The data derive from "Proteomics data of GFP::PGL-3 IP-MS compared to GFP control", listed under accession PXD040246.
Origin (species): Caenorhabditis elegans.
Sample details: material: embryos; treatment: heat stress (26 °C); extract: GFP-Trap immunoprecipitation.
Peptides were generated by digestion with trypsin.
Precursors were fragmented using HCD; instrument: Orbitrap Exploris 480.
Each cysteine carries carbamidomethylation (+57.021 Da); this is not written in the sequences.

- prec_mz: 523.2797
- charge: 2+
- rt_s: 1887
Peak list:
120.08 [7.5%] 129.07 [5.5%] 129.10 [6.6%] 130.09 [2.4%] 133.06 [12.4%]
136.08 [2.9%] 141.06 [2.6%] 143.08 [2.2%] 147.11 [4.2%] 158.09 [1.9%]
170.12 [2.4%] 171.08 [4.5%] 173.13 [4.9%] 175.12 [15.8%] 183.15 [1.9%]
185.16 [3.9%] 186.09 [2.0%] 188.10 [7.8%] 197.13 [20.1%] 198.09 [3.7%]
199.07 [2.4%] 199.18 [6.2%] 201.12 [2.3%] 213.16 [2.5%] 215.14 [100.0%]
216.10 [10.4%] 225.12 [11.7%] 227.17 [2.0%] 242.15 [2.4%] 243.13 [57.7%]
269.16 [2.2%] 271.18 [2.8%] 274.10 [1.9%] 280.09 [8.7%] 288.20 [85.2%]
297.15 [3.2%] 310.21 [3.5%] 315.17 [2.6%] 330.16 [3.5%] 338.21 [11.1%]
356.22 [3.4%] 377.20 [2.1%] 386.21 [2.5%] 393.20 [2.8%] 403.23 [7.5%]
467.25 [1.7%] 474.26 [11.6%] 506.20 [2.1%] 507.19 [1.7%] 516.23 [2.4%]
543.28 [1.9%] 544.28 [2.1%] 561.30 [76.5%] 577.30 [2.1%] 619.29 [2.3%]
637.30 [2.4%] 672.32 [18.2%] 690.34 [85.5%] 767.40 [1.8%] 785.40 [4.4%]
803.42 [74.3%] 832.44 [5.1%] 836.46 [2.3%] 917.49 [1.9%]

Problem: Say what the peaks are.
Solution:
175.12  y_1+ +R
288.20  y_2+ +I
403.23  y_3+ +D
474.26  y_4+ +A
561.30  y_5+ +S
690.34  y_6+ +E
803.42  y_7+ +L
243.13  b_2+ +EL
356.22  b_3+ +L
158.09  y_1-NH3+
271.18  y_2-NH3+
386.21  y_3-NH3+
543.28  y_5-H2O+
672.32  y_6-H2O+
225.12  b_2-H2O+
338.21  b_3-H2O+
215.14  a_2+
199.18  int LL-CO
227.17  int LL
274.10  int SAD
330.16  int LES

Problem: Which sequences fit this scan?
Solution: ELLESADIR, probability 99%

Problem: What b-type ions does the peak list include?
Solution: b2 and b3.

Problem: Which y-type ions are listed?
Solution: y1, y2, y3, y4, y5, y6 and y7.